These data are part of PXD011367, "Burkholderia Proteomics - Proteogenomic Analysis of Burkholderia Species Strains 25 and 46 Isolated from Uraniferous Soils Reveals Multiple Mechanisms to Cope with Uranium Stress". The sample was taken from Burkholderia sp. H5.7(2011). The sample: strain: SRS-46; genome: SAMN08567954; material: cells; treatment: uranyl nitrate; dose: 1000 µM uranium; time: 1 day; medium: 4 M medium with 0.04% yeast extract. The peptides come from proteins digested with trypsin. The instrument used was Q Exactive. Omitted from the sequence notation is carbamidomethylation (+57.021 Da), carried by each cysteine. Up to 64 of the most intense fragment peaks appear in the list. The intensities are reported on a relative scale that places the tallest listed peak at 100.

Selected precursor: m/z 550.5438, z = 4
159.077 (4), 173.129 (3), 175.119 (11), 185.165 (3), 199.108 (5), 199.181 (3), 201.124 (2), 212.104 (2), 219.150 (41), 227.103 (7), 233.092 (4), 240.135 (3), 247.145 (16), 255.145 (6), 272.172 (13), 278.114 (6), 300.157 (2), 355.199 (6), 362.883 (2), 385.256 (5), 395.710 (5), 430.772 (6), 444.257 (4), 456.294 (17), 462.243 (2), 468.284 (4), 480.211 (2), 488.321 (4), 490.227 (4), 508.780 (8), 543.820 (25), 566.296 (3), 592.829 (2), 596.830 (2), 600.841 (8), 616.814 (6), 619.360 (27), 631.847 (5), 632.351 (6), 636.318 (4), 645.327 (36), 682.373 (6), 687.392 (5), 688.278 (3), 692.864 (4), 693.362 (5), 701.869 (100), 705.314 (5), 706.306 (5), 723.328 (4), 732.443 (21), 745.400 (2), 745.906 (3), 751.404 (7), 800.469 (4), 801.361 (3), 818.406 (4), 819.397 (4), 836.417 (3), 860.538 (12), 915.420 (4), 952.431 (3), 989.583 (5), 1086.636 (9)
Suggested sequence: QSKYESIYNPEKLYAIPR
Conf.: 99%
PTMs: none
Formula: C101H155N25O30
Monoisotopic mass: 2198.1372 Da
Mass error: +4.1 ppm
Intensity explained: 38%
Bonds covered: 12 of 17
Observed mass: 2198.146 Da
Peak labels:
619.360,y5
543.820,y9²⁺
732.443,y6
456.294,y4
272.172,y2
860.538,y7
175.119,y1
1086.636,y9
600.841,y10²⁺
355.199,int PEK
682.373,y11²⁺
255.145,y2-NH3
430.772,y7²⁺
385.256,y3
989.583,y8
706.306,b6-NH3
723.328,b6
819.397,b7-NH3
468.284,int PEKL
818.406,b7-H2O
490.227,b4-NH3
836.417,b7
362.883,y9³⁺